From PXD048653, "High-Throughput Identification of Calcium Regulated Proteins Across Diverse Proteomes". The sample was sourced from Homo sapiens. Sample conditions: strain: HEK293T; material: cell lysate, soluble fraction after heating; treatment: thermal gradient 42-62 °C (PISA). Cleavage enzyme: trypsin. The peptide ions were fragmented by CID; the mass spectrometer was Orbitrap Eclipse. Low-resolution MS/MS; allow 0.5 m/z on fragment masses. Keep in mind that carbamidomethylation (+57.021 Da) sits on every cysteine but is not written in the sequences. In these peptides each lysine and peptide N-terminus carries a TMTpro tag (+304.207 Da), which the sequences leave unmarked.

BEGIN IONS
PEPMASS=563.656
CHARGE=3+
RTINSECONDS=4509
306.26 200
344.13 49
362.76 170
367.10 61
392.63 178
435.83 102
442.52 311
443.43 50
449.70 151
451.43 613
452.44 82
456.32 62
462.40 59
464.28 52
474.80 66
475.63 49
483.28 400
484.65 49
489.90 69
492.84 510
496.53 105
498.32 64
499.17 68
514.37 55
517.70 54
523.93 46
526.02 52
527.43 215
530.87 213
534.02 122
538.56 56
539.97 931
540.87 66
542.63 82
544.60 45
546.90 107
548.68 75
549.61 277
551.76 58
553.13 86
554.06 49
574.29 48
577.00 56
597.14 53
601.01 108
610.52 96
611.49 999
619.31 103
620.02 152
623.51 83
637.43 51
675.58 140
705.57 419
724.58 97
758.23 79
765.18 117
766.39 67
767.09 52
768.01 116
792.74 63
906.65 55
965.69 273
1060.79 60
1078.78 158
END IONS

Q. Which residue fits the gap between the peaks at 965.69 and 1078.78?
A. It works out to 113.09, which fits leucine or isoleucine (L/I) (residue mass 113.08).

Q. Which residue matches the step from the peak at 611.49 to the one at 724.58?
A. The difference is 113.09, which corresponds to leucine or isoleucine (L/I), residue mass 113.08.

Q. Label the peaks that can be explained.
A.
451.43	y1
611.49	y2
306.26	y2^2+
724.58	y3
492.84	y5^2+
705.57	b4
965.69	b6
483.28	b6^2+
1078.78	b7
539.97	b7^2+
620.02	b8^2+
452.44	y1 iso1

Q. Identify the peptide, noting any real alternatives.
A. LEGTPYLCK (95%)

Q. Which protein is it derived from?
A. Disco-interacting protein 2 homolog A (DIP2A, Q14689), residues 733 to 741.

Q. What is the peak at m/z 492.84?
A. Assignment for m/z 492.84: y5^2+, i.e. the last 5 residues (PYLCK), charge 2+.

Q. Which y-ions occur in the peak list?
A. y1, y2, y3 and y5.

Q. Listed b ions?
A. b4, b6, b7 and b8.